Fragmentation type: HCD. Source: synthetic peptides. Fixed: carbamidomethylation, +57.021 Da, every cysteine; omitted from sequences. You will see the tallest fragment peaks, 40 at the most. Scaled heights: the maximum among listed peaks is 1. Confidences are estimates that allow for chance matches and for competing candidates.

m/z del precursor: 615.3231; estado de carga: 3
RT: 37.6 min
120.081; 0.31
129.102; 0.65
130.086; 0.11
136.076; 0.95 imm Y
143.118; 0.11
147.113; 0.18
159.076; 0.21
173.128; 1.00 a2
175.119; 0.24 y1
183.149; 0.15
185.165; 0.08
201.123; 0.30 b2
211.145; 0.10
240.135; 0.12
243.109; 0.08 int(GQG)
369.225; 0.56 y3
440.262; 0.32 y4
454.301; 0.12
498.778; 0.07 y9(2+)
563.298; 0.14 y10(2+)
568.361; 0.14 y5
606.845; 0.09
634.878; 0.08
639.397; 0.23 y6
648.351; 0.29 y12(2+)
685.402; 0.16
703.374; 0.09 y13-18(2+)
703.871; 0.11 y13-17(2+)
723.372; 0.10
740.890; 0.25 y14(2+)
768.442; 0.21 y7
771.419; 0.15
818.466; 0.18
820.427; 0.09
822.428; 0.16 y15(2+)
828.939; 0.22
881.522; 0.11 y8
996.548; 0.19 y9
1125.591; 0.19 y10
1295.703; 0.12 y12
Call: SLYGQGLEDLEAKAPPR, probability 99%
Modified residues: none
Elemental formula: C81H130N22O27
Calculated monoisotopic mass: 1842.9476 Da
Mass error: -0.1 ppm
Neutral mass: 1842.947 Da
Residues the ladder does not order: S1-L2, G4-Q5, G6-L7